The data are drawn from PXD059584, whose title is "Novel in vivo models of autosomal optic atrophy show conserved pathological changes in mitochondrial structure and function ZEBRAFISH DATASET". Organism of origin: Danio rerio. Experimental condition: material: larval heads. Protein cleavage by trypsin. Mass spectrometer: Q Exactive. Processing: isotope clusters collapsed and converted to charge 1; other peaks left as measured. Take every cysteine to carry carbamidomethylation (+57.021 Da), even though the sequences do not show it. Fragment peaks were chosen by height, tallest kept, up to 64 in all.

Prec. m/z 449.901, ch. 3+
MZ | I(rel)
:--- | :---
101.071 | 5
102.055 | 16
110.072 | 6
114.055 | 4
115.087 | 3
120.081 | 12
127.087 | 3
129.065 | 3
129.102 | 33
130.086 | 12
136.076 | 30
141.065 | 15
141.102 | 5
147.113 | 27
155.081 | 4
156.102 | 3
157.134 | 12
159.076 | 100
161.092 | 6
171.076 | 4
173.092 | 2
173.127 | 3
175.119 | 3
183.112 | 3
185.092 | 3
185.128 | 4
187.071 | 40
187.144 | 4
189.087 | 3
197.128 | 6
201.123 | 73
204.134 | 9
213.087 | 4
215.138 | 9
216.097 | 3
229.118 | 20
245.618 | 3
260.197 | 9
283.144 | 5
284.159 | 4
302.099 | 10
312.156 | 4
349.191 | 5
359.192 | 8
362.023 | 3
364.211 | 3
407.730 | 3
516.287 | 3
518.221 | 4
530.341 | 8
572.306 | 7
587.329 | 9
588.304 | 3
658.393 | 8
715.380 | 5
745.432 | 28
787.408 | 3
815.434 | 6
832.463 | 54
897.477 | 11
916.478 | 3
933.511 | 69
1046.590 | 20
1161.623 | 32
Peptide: DADLTSSQNRLK - very high
Modified residues: none | Molecular formula: C54H94N18O22 | Calculated monoisotopic mass: 1346.6790 Da | Explained intensity: 74% | Observed mass: 1346.681 Da | Order not shown by the fragments: D1-A2, N9-R10
Assignments: y1 at 147.113, y2 at 260.197, y4 at 530.341, y5 at 658.393, y6 at 745.432, y7 at 832.463, y8 at 933.511, y9 at 1046.590, y10 at 1161.623, b2 at 187.071, b3 at 302.099, y1-18 at 129.102, y1-17 at 130.086, y6-18^2 at 364.211, y7-17 at 815.434, y7-18^2 at 407.730, y8-17 at 916.478, y10-18^2 at 572.306, a2 at 159.076, internal TS-28 at 161.092, internal TS-18 at 171.076, internal LT-28 at 187.144, internal TS at 189.087, internal LT-18 at 197.128, internal DL-28 at 201.123, internal LT at 215.138, internal SQ at 216.097, internal DL at 229.118, immonium Q at 101.071